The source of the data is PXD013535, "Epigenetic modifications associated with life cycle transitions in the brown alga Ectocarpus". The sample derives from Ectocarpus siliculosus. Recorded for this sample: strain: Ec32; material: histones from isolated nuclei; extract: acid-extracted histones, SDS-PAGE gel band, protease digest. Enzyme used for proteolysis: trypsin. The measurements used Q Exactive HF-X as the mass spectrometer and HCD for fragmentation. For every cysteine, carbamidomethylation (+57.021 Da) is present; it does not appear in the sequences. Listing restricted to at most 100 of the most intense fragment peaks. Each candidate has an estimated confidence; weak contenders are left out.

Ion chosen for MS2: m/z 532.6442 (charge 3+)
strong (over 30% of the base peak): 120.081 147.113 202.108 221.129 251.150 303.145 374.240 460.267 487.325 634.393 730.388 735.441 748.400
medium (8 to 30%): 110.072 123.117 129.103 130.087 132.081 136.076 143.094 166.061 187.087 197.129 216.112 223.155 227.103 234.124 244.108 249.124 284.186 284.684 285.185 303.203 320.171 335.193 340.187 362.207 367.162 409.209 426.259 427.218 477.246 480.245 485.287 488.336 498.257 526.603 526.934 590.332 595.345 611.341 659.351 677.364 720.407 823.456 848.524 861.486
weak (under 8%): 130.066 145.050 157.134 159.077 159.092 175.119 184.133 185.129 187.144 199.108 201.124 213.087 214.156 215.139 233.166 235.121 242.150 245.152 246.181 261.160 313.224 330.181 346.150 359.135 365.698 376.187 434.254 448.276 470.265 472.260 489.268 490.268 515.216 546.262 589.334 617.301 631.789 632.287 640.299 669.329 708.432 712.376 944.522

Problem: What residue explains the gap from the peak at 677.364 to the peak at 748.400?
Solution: Gap: 71.036 | Match: alanine (A) | Residue mass: 71.037

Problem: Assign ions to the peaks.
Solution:
147.11 → y1 +K
246.18 → y2 +V
303.20 → y3 +G
374.24 → y4 +A
487.33 → y5 +L
634.39 → y6 +F
735.44 → y7 +T
848.52 → y8 +I
251.15 → b2 +IH
477.25 → b4 +PE
590.33 → b5 +L
677.36 → b6 +S
748.40 → b7 +A
861.49 → b8 +I
129.10 → y1-18
130.09 → y1-17
659.35 → b6-18
330.18 → b6-18^2
730.39 → b7-18
365.70 → b7-18^2
944.52 → b9-18
223.16 → a2
720.41 → a7
157.13 → internal AI-28
159.08 → internal SA
185.13 → internal AI
187.14 → internal IT-28
197.13 → internal IT-18
199.11 → internal PE-28
201.12 → internal LS
215.14 → internal IT
221.13 → internal TF-28
227.10 → internal PE
233.17 → internal FL-28
235.12 → internal HP
242.15 → internal LAG
249.12 → internal TF
261.16 → internal FL
340.19 → internal PEL
362.21 → internal ITF
427.22 → internal PELS
498.26 → internal PELSA
611.34 → internal PELSAI
110.07 → H immonium
120.08 → F immonium

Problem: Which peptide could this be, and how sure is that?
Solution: IHPELSAITFLAGVK
Match probability: 99%
Other possibilities: none

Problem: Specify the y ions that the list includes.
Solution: y1, y2, y3, y4, y5, y6, y7 and y8.

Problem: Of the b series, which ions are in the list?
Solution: b2, b4, b5, b6, b7 and b8.